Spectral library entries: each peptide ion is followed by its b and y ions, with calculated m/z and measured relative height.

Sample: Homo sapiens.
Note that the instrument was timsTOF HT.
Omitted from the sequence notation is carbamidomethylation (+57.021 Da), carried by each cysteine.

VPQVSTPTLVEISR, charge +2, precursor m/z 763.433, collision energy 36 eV
511.287 100 b5
612.335 85 b6
914.531 49 y8
1015.578 75 y9
1102.610 49 y10
1329.737 70 y12

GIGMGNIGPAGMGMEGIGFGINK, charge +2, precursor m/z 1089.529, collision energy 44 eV
431.261 57 y4
530.239 42 b6
635.351 83 y6
643.323 42 b7
700.345 40 b8
805.457 64 y8
1535.734 100 y16

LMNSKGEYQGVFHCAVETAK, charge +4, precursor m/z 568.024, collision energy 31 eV
319.198 62 y3
446.207 49 b4
448.240 39 y4
458.221 49 y8++
531.755 100 y9++
547.309 71 y5
609.800 59 y11++
618.346 31 y6
760.366 58 b7
778.376 17 y7
848.393 52 y15++
915.435 27 y8
955.957 61 y17++
1062.504 47 y9
1218.594 22 y11

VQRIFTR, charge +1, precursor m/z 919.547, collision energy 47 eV
228.134 85 b2
276.167 51 y2
384.235 100 b3
423.235 42 y3
497.319 36 b4
536.319 24 y4
644.388 24 b5
745.436 20 b6
820.479 12 y6

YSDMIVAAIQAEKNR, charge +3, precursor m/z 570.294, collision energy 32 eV
366.130 57 b3
429.743 100 y7++
606.857 71 y11++
617.337 71 y5
745.395 41 y6
858.479 30 y7
929.516 48 y8
1000.553 41 y9
1099.622 47 y10

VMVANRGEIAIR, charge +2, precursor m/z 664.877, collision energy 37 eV
231.116 100 b2
359.240 45 y3
601.367 40 y5
658.388 31 y6
671.366 41 b6
728.387 34 b7
814.489 23 y7
857.430 23 b8
970.514 53 b9
999.569 59 y9
1041.551 29 b10
1154.635 17 b11

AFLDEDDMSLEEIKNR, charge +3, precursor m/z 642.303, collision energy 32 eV
219.113 65 b2
332.197 34 b3
417.257 48 y3
447.224 42 b4
451.259 32 y7++
494.775 39 y8++
530.341 26 y4
617.808 35 y10++
659.383 39 y5
675.322 28 y11++
739.843 31 y12++
788.426 33 y6
797.357 100 y13++
853.899 70 y14++
901.510 35 y7
988.542 43 y8
1119.583 18 y9
1234.610 18 y10
1593.706 26 y13

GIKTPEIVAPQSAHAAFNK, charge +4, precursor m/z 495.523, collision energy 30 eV
400.255 53 b4
535.773 30 y10++
550.298 39 y5
571.291 100 y11++
626.351 28 b6
739.435 66 b7
838.503 59 b8
845.426 40 y8
973.485 39 y9
1070.538 30 y10